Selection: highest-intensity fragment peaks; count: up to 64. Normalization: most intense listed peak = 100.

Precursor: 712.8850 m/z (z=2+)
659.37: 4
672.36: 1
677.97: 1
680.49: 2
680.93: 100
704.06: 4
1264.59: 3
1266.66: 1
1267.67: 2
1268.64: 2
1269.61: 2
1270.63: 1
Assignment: [TMTpro]-GM[Oxidation]WLASVANR (0.60); or other (0.40)
Annotated peaks: 704.06 prec-H2O^2+

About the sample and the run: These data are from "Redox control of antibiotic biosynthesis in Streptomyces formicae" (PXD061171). Sample organism: Streptomyces formicae. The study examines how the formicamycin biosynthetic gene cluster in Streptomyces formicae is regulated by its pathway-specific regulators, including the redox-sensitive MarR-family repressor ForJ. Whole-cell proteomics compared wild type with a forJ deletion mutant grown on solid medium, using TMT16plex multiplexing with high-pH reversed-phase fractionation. Conditions of this sample: material: whole-cell biomass; medium: SFM agar; time: 5 days growth. Proteins were cut into peptides with trypsin. Note that the data were acquired on Orbitrap Eclipse with CID fragmentation. Fragment tolerance: 0.5 m/z.